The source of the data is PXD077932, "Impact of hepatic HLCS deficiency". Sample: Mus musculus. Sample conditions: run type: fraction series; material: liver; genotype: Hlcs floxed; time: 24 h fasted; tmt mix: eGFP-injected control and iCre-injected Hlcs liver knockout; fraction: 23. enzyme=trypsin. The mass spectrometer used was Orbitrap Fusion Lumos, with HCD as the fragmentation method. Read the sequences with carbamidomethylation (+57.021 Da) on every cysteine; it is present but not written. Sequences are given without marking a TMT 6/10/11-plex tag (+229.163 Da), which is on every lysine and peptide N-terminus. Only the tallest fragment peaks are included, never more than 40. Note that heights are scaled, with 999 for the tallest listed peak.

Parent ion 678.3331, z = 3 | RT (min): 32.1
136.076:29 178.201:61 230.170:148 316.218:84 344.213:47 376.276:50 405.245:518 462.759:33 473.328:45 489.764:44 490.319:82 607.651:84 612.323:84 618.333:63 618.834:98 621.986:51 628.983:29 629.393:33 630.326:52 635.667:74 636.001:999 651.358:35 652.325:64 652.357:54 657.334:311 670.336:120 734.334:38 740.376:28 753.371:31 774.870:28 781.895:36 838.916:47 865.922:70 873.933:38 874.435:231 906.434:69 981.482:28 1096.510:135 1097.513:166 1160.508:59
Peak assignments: y1 +K = 376.28; y2 +N = 490.32; y4^2 +YR = 405.25; y5^2 +D = 462.76; b1 +N = 344.21; b4 +M[Oxidation]QD = 734.33; y3-NH3 = 629.39; b4-CH4SO = 670.34; b8-CH4SO = 1160.51; a1 = 316.22; imm Y = 136.08; cleaved tag = 230.17
Peptide call: NM[Oxidation]QDM[Oxidation]VEDYRNK
Probability: 99%
Modified residues: oxidation on M2 and oxidation on M5
Formula: C78[13C]8H139N21[15N]2O29S2
Explained intensity: 29%
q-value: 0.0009
Protein match: Keratin, type II cytoskeletal 1 (KRT1, P04264)
Location: 258-269
Precursor neutral mass: 2031.977 Da
Stretches of unproven order: M2-D4, M5-E7, Y9-R10